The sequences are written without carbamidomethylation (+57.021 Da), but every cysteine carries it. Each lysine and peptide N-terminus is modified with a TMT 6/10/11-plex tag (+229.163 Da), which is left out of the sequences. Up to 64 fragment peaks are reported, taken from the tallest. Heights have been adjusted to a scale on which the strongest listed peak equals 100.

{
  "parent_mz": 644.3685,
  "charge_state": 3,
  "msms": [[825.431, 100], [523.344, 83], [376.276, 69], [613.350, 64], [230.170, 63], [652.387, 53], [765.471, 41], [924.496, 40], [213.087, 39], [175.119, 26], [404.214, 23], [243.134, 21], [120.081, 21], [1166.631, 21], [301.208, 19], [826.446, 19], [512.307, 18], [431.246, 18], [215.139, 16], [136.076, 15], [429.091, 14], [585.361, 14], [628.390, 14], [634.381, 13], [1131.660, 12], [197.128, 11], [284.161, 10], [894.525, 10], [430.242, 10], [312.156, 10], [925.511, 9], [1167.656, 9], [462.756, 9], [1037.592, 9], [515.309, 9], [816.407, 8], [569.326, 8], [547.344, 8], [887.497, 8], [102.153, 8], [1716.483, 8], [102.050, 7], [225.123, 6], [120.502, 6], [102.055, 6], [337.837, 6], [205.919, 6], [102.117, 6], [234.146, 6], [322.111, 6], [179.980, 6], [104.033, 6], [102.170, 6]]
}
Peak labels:
825.431 → b6+
523.344 → y2+
376.276 → y1+
613.350 → b4+
230.170 → cleaved tag
652.387 → y3+
765.471 → y4+
924.496 → b7+
213.087 → internal-PD
243.134 → internal-LE
120.081 → Imm-F
1166.631 → b9+
301.208 → b1+
512.307 → b3+
215.139 → internal-LE-CO
634.381 → y3-H2O+
312.156 → internal-PDV
1037.592 → b8+
225.123 → internal-LE-H2O
102.055 → Imm-E
Possible peptides: {"APNTPDVLEIEFK": "very high, 99%"}
Molecular formula: C83[13C]8H145N17[15N]2O26
Calculated mass: 1930.0817 Da
Error: +1.0 ppm
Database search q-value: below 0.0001
Source protein: Argininosuccinate synthase (Ass1, P09034)
Residues: 216-228
Stretches of unproven order: P2-N3, P5-D6

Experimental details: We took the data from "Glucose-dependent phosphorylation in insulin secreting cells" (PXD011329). The sample under study is from Rattus norvegicus. RIPA lysis, TCEP reduction, iodoacetamide alkylation, methanol/chloroform precipitation, trypsin/LysC digestion, TMT10plex labelling and pooling, TiO2 phosphopeptide enrichment; nano RP-LC MS/MS on an LTQ Orbitrap Elite with C18 PepMap columns. Recorded for this sample: strain: INS-1E; material: cell lysate; medium: Krebs-Ringer bicarbonate HEPES buffer; multiplexed conditions: high glucose 16.7 mM and low glucose 2.5 mM at 5, 30 and 60 min. Proteolysis was carried out with trypsin. Spectra from LTQ Orbitrap Elite.